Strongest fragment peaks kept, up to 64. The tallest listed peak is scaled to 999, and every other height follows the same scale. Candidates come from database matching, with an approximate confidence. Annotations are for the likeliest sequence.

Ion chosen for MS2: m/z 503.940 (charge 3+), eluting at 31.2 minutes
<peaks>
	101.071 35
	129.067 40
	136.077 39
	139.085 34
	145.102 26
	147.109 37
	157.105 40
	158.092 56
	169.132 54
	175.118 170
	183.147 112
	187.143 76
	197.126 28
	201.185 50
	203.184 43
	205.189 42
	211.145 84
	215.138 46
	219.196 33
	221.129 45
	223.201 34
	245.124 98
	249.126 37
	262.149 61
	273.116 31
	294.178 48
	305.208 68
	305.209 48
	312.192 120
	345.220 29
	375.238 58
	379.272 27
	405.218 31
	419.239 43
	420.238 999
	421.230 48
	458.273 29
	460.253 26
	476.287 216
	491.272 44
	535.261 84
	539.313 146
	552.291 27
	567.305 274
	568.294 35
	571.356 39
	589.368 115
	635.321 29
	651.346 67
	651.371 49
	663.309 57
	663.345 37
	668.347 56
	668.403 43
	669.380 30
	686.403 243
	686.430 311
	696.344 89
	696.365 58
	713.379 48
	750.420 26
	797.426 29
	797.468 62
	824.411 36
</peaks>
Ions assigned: y1 +R (175.118), y2 +S (262.149), y3 +I (375.238), y4 +T (476.287), y5 +L (589.368), y6 +P (686.430), b1 +[iTRAQ8plex]-D (420.238), b2 +F (567.305), b3 +E (696.344), b4 +Q (824.411), y1-NH3 (158.092), y2-NH3 (245.124), y4-H2O (458.273), y5-H2O (571.356), y6-H2O (668.403), y6-NH3 (669.380), a2 (539.313), a3 (668.347), internal-PL-CO (183.147), internal-LT-CO (187.143), internal-LT-H2O (197.126), internal-PL (211.145), internal-LT (215.138), internal-PLT (312.192), Imm-Q (101.071)
Possible peptides: {"[iTRAQ8plex]-DFEQPLTISR": "99%"}
Monoisotopic mass: 1508.8142 Da
Intensity explained: 64%
Bond coverage: 9 of 9
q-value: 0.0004
Protein match: PDZ and LIM domain 1 (PDLIM1, A0ABI7XWP8)
Position in protein: 57-66
Precursor neutral mass: 1508.798 Da

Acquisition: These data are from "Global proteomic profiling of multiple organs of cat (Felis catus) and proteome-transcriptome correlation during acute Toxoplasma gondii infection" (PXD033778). The sample is from Felis catus. Recorded for this sample: time: 7 days post-infection. Digestion: trypsin. MS instrument: TripleTOF 5600.